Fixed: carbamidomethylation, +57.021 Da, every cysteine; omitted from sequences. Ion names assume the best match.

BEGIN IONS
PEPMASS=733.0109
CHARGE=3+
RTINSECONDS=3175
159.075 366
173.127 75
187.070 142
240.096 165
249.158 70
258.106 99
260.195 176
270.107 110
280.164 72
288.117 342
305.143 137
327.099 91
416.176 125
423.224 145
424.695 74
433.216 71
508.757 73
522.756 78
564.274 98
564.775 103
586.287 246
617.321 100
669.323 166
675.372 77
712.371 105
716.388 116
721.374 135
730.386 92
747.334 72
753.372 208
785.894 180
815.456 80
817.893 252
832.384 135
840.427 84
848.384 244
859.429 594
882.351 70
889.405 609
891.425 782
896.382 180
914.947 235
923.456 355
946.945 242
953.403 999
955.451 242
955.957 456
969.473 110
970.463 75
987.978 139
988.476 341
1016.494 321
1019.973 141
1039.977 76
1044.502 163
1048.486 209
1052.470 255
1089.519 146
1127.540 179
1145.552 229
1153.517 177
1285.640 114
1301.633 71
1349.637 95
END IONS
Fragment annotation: 159.08 b2 | 187.07 int. GE | 240.10 int. EQ-18 | 258.11 int. EQ | 260.20 y2 | 270.11 b3-18 | 288.12 b3 | 327.10 int. YM(diox) | 416.18 b4 | 423.22 y3 | 424.70 b7(2+) | 433.22 int. FER | 522.76 b9(2+) | 564.27 b10-18(2+) | 564.78 b10-18(2+)+i | 586.29 y4 | 617.32 int. PVTVGY | 669.32 y5-64 | 721.37 y12-64(2+) | 753.37 y12(2+) | 785.89 y13-64(2+) | 817.89 y13(2+) | 832.38 y6-64 | 848.38 b7 | 859.43 y14-64(2+) | 889.41 y7-64 | 891.43 y14(2+) | 896.38 y6 | 923.46 y15-64(2+) | 946.95 y15-17(2+) | 953.40 y7 | 955.45 y15(2+) | 955.96 y15(2+)+i | 987.98 y16-64(2+) | 988.48 y8-64 | 1016.49 y17-64(2+) | 1019.97 y16(2+) | 1039.98 y17-17(2+) | 1044.50 b9 | 1048.49 y17(2+) | 1052.47 y8 | 1089.52 y9-64 | 1127.54 b10-18 | 1145.55 b10 | 1153.52 y9 | 1285.64 y11-64 | 1301.63 b12 | 1349.64 y11
Sequence: TGEQFERPVTVGYM(ox)YM(diox)LK
Confidence: 90%
Calculated mass: 2196.0231 Da
Cleavages seen: 14 of 17
Order taken from the database: P8-V9, Y13-M14, L17-K18

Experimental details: Peptides were generated by digestion with trypsin. MS instrument: Orbitrap Fusion Lumos | fragmentation: HCD.